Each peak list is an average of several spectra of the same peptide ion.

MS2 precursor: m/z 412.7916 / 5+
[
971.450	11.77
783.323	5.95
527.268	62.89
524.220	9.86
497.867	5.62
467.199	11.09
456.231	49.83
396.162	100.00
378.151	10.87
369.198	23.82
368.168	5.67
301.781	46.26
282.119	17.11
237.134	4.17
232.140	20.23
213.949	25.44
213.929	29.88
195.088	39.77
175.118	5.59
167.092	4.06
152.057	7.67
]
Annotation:
m/z 167.092: a_2
m/z 175.118: y_1
m/z 195.088: b_2
m/z 232.140: y_2
m/z 237.134: int VH
m/z 282.119: b_3
m/z 368.168: a_4
m/z 369.198: y_3
m/z 378.151: b_4-H2O
m/z 396.162: b_4
m/z 456.231: y_4
m/z 467.199: b_5
m/z 524.220: b_6
m/z 527.268: y_5
m/z 971.450: y_9
Rank 1: HGSNAGNGGTVHSDEIASHGR, 99%
PTMs: none | Chemical formula: C81H126N32O32 | Calculated mass: 2058.9216 Da | Share of listed intensity explained: 76% | Bond coverage: 11 of 20 | Protein: 1,4-alpha-glucan branching enzyme GlgB (glgB, P07762) | Location: 687-707 | Taxon: Escherichia coli | Residues whose order the peaks leave open: H1-G2, N7-H12, S13-I16

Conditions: The analysed material came from Escherichia coli. Peptides were fragmented with HCD.